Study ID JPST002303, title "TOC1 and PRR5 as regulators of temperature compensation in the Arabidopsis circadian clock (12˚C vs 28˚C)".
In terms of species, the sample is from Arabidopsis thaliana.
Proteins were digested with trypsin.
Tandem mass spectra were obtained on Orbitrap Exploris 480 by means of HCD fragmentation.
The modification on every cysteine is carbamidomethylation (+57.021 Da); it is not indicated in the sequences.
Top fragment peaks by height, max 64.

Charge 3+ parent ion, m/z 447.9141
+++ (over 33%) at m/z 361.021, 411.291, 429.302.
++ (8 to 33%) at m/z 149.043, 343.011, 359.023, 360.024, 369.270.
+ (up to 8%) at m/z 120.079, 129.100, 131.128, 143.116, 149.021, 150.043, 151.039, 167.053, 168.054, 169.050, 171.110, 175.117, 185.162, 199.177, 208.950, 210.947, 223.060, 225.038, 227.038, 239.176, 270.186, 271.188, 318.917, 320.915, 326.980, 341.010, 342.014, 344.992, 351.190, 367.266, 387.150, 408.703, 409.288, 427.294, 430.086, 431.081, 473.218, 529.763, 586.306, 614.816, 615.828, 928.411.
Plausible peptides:
  LGIIEDAANRNR - 90%
PTMs: none
Molecular formula: C55H96N20O19
Share of listed intensity explained: 8%
Bonds covered: 7 of 11
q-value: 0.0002
Residues whose order the peaks leave open: A7-N11
Fragment ions: 614.82 = y11^2; 529.76 = y9^2; 351.19 = y6^2; 473.22 = y8^2; 175.12 = y1; 586.31 = y10^2; 143.12 = a2; 408.70 = y7^2; 171.11 = b2; 928.41 = y8-NH3